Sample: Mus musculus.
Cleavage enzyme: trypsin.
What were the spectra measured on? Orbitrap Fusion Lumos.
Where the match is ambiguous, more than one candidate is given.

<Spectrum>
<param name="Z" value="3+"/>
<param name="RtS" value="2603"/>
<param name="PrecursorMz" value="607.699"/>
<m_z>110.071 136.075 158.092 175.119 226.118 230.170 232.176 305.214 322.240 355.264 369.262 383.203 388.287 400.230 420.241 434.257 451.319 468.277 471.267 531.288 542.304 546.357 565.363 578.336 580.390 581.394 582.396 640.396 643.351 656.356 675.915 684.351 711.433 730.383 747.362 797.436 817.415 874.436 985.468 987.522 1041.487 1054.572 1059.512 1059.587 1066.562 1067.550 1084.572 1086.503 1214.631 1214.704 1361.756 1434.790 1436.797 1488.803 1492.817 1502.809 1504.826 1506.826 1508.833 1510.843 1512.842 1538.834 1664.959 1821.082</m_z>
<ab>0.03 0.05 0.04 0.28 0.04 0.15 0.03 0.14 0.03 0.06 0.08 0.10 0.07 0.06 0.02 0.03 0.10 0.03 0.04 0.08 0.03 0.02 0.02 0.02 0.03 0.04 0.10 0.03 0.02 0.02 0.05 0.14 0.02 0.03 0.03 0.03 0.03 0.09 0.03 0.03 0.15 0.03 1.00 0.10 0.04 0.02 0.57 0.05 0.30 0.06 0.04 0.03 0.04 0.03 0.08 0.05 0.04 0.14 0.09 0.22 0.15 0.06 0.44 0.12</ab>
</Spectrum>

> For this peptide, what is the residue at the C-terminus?
Arginine (R).

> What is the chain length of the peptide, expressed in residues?
Number of residues: 12.

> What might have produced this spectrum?
[+304.2071]-K[+304.2071]PLGSSTAAPQR
ID confidence: 99%

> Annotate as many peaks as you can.
y1-17 at 158.092 | y1 at 175.119 | intact tag at 305.214 | b1^2 at 369.262 | y3-17 at 383.203 | y3 at 400.230 | y4 at 471.267 | y5 at 542.304 | b5^2 at 546.357 | b7^2 at 640.396 | y6 at 643.351 | b8^2 at 675.915 | b9^2 at 711.433 | y7 at 730.383 | y8 at 817.415 | y9 at 874.436 | y10 at 987.522 | y11-18 at 1066.562 | y11-17 at 1067.550 | y11 at 1084.572 | prec at 1821.082